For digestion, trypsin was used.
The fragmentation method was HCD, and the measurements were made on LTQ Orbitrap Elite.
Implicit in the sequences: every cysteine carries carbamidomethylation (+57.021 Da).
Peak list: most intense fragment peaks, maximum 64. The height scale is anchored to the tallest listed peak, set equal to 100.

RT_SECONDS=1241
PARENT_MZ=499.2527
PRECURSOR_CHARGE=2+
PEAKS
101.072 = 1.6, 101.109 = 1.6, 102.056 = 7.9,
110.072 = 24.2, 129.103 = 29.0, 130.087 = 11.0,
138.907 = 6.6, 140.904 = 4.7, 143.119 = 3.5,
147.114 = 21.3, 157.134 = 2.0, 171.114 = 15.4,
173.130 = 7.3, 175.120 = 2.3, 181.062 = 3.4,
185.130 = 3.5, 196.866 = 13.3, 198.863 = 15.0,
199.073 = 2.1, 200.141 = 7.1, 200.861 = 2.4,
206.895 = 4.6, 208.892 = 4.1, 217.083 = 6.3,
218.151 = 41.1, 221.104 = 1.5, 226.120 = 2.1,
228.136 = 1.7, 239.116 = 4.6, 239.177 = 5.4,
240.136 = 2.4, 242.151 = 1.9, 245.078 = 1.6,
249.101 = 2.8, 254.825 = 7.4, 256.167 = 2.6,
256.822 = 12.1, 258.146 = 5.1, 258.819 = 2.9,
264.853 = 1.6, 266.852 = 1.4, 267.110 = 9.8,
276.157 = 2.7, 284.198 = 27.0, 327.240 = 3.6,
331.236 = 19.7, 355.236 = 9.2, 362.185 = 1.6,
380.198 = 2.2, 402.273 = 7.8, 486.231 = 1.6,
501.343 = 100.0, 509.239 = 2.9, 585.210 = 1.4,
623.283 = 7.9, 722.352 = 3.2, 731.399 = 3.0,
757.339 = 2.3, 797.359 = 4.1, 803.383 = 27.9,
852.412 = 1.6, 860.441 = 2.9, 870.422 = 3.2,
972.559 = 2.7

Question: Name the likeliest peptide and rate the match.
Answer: HEIENVEK
Probability correct: 99%

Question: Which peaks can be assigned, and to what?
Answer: y1-H2O 129.103; imm H 110.072; y1 147.114; y1-NH3 130.087; b2 267.110; imm E 102.056; b5 623.283; y2-H2O 258.146; a2 239.116; b6 722.352; y6 731.399; y7 860.441; b4 509.239; b2-H2O 249.101; y2 276.157; b3 380.198; b3-H2O 362.185; imm K 101.109

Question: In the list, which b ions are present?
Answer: b2, b3, b4, b5 and b6.